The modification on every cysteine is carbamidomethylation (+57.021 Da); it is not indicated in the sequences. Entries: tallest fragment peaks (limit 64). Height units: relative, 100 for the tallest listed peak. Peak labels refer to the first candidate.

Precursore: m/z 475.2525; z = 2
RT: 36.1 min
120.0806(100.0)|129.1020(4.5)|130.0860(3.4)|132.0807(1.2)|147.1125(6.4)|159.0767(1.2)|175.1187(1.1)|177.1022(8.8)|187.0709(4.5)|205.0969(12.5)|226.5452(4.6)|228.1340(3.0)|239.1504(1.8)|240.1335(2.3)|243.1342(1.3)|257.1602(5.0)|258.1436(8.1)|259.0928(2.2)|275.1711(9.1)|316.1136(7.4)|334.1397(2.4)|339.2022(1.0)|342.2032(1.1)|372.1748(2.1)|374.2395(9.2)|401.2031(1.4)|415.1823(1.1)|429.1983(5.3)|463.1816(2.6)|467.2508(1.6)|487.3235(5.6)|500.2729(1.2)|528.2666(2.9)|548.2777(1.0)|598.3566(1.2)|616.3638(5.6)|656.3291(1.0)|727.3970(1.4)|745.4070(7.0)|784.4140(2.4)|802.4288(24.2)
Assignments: y1 +K (147.1125), y2 +Q (275.1711), y3 +V (374.2395), y4 +I (487.3235), y5 +E (616.3638), y6 +E (745.4070), y7 +G (802.4288), b2 +FG (205.0969), b3 +E (334.1397), b4 +E (463.1816), y1-H2O (129.1020), y1-NH3 (130.0860), y2-H2O (257.1602), y2-NH3 (258.1436), y5-H2O (598.3566), y6-H2O (727.3970), y7-H2O (784.4140), a2 (177.1022), GE-CO internal (159.0767), GE internal (187.0709), VQ internal (228.1340), EI internal (243.1342), EE internal (259.0928), GEE internal (316.1136), EIV internal (342.2032), EEI internal (372.1748), GEEI internal (429.1983), imm(F) (120.0806)
Suggested sequence: FGEEIVQK
Confidence: 99%
Mods: none | Molecular formula: C43H68N10O14 | Precursor error: -1.3 ppm | Cleavages seen: 7 of 7 | Protein match: 2-oxoacid:acceptor oxidoreductase, gamma subunit, pyruvate/2-ketoisovalerate family (Ferpe_1203, H9UCP8) | Order not shown by the fragments: none

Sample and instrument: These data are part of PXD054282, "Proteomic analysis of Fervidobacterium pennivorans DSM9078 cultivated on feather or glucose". Organism(s): Fervidobacterium pennivorans DSM 9078. The sample: strain: DSM 9078; genome: CP003260. Proteolytic enzyme: trypsin. Data acquired on Orbitrap Exploris 480.